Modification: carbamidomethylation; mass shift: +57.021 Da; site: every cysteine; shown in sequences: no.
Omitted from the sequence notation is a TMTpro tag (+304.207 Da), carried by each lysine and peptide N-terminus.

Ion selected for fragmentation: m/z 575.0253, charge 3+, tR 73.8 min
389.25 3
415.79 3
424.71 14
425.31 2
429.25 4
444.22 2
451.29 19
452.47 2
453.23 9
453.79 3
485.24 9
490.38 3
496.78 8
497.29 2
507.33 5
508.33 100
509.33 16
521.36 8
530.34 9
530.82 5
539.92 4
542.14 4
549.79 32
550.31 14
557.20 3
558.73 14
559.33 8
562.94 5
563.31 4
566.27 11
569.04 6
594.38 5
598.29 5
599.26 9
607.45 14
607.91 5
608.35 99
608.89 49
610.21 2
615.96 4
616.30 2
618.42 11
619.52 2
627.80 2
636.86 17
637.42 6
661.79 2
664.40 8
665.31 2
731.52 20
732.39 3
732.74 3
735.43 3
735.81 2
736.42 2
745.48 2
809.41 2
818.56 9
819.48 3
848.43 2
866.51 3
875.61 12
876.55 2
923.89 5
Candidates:
  LTVLSGPSGVGK	99%
Modified residues: only the fixed ones
Molecular formula: C65[13C]14H137N15[15N]4O22
Precursor mass error: +0.2 ppm
Explained intensity: 66%
Bonds covered: 8 of 11
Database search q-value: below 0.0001
Order not shown by the fragments: L1-V3, P7-S8
Explained peaks:
- 424.71: y6^2
- 451.29: y1
- 452.47: y1 isotope
- 453.23: y7^2
- 490.38: y2-H2O
- 496.78: y8^2
- 508.33: y2
- 509.33: y2 isotope
- 530.34: b8^2
- 549.79: b9-H2O^2
- 558.73: b9^2
- 607.45: y3
- 608.35: b10^2
- 618.42: b3
- 619.52: b3 isotope
- 636.86: b11^2
- 664.40: y4
- 665.31: y4 isotope
- 731.52: b4
- 732.39: b4 isotope
- 818.56: b5
- 819.48: b5 isotope
- 848.43: y6
- 875.61: b6
- 876.55: b6 isotope

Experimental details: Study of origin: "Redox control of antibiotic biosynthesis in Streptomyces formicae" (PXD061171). In terms of species, the sample is from Streptomyces formicae. Sample details: material: whole-cell biomass; medium: SFM agar; time: 5 days growth. The peptides come from proteins digested with trypsin. Spectra from Orbitrap Eclipse, fragmentation method CID. The fragment scans are low resolution (about ±0.5 m/z).